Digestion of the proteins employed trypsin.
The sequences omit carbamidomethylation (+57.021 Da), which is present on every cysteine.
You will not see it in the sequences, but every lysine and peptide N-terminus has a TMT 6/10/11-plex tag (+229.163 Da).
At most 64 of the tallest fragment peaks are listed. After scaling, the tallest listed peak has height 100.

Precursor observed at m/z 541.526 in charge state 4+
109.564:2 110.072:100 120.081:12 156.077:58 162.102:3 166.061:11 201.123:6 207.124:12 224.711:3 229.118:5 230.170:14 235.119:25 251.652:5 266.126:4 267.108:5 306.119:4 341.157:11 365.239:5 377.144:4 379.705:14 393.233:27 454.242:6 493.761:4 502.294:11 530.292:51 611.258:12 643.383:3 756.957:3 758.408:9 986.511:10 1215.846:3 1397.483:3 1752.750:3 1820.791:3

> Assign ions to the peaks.
y1 156.077
y3 341.157
y4 454.242
b1 393.233
b2 530.292
b4 758.408
b4++ 379.705
b6 986.511
b6++ 493.761
y2-H2O 266.126
y2-NH3 267.108
a1 365.239
a2 502.294
ID-CO internal 201.123
PH-CO internal 207.124
ID internal 229.118
PH internal 235.119
FND internal 377.144
PHFND internal 611.258
immonium H 110.072
immonium F 120.081
intact tag 230.170

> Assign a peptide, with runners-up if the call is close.
YHIDLDPHFNDILGQH - 99%

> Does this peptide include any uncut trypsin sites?
No.

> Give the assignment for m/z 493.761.
The signal at m/z 493.761 corresponds to b6++, namely the first 6 residues (YHIDLD), charge 2+.

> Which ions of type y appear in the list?
y1, y3 and y4.